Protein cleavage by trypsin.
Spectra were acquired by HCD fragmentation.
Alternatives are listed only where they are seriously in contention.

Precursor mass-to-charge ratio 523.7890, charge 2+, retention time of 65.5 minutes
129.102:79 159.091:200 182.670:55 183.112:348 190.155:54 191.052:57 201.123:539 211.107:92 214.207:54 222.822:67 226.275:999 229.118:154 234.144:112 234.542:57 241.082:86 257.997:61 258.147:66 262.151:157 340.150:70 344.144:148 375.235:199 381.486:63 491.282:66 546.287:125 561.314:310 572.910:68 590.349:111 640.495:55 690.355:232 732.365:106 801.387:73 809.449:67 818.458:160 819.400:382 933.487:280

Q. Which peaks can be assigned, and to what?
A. {"y2": 234.14, "y5": 491.28, "y6": 590.35, "y8": 818.46, "y9": 933.49, "b2": 229.12, "b3": 344.14, "y1-H2O": 129.10, "b2-H2O": 211.11, "a2": 201.12}

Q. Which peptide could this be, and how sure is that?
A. IDDIVSGLSK - very strong

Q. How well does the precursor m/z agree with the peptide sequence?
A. The theoretical value, m/z 523.7900, yields a relative error of -2.0 ppm.

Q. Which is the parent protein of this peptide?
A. T-complex protein 1 subunit gamma (CHLRE_10g443250v5, A8II42, Chlamydomonas reinhardtii), residues 518 to 527.

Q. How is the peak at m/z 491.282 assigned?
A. The signal at m/z 491.282 corresponds to y5, namely the last 5 residues (SGLSK), charge 1+.

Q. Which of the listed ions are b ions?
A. b2 and b3.